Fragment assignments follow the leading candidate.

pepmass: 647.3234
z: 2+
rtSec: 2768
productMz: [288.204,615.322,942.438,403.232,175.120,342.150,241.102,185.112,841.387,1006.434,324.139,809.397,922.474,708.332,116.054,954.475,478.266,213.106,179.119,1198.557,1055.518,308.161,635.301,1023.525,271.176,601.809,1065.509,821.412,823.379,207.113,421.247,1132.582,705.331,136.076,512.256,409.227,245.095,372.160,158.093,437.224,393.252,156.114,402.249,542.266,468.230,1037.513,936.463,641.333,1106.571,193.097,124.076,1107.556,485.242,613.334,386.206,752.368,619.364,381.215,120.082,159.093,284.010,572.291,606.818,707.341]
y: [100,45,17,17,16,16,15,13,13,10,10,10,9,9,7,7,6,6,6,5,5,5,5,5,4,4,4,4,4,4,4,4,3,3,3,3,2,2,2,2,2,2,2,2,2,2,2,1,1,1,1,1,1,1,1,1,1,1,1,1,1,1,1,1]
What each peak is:
y(1)	175.120
y(2)	288.204
y(3)	403.232
y(5)	752.368
y(6)	809.397
y(7)	922.474
y(8)	1023.525
b(3)	372.160
b(4)	485.242
b(5)	542.266
b(6)	705.331
b(8)	1006.434
y(1)-NH3	158.093
y(2)-NH3	271.176
y(3)-NH3	386.206
y(4)-NH3	572.291
imm. Y	136.076
imm. W	159.093
Candidate peptides: {"[Acetyl]-PMTLGYWDIR": "confident"}
Modified residues: acetylation on the N-terminus; Calculated monoisotopic mass: 1292.6223 Da

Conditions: The sample was sourced from Homo sapiens. The protease here was trypsin. The technique used to fragment the peptides was HCD.